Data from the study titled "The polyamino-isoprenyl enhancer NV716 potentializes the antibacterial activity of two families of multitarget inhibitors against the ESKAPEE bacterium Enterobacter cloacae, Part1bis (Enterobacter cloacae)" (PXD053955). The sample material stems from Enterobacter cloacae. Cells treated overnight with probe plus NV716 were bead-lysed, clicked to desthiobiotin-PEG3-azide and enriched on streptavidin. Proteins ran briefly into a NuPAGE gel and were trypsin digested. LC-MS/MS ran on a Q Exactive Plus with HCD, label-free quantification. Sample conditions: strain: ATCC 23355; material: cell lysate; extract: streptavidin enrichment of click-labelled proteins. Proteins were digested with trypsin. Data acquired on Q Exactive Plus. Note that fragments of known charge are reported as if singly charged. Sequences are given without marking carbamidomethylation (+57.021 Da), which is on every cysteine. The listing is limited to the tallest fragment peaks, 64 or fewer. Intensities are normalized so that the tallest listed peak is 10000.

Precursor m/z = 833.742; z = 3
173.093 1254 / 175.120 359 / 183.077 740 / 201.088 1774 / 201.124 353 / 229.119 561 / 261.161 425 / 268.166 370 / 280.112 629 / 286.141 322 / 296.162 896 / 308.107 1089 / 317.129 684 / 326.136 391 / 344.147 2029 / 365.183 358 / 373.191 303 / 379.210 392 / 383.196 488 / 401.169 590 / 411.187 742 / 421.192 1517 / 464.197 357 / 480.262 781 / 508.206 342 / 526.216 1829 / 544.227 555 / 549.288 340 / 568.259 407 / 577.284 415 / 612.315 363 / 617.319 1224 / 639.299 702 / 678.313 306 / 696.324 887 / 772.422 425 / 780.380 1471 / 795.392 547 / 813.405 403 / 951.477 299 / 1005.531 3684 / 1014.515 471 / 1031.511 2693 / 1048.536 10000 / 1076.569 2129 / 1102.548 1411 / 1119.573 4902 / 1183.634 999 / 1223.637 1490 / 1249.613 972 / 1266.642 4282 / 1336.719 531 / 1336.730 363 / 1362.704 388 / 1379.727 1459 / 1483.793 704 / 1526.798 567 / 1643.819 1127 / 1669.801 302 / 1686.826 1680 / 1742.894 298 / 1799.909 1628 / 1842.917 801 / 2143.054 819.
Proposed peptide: unknown